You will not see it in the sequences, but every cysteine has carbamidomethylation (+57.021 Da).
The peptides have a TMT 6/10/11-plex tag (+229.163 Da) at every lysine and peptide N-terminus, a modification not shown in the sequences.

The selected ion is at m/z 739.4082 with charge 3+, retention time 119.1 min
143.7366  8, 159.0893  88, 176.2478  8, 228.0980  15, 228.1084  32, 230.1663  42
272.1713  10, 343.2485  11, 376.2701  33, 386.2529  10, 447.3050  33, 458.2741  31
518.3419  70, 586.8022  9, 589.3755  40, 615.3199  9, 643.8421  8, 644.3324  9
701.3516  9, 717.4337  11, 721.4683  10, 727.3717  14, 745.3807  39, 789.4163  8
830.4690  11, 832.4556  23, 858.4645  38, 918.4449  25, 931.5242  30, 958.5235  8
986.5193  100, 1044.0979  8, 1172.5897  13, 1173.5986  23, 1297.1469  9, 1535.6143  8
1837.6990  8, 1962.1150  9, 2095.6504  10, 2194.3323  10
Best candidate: LDEGTIQWIVDQAAAK [secure, 99%]
Molecular formula: C94[13C]8H164N22[15N]2O30
Mass error: -10.2 ppm
Intensity explained: 72%
Backbone bonds with an ion: 14 of 15
Protein: Myotubularin-related protein 5 (Sbf1, Q6ZPE2)
Protein positions: 508-523
Order not shown by the fragments: E3-G4
Fragment annotation:
143.7366  8 = ?, 159.0893  88 = imm. W, 176.2478  8 = ?, 228.0980  15 = ?, 228.1084  32 = ?, 230.1663  42 = tag ion
272.1713  10 = ?, 343.2485  11 = b1, 376.2701  33 = y1, 386.2529  10 = ?, 447.3050  33 = y2, 458.2741  31 = b2
518.3419  70 = y3, 586.8022  9 = ?, 589.3755  40 = y4, 615.3199  9 = ?, 643.8421  8 = ?, 644.3324  9 = b4
701.3516  9 = ?, 717.4337  11 = y5, 721.4683  10 = ?, 727.3717  14 = b5-H2O, 745.3807  39 = b5, 789.4163  8 = ?
830.4690  11 = a6, 832.4556  23 = y6, 858.4645  38 = b6, 918.4449  25 = ?, 931.5242  30 = y7, 958.5235  8 = a7
986.5193  100 = b7, 1044.0979  8 = ?, 1172.5897  13 = b8, 1173.5986  23 = ?, 1297.1469  9 = ?, 1535.6143  8 = ?
1837.6990  8 = ?, 1962.1150  9 = ?, 2095.6504  10 = ?, 2194.3323  10 = ?

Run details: The analysed material came from Mus musculus. Experimental condition: run type: fraction series; material: striatum; mixed conditions: vehicle + L-dopa and sitagliptin + L-dopa; fraction: fraction 11. Protease used: trypsin. Measured on Orbitrap Exploris 240 (HCD).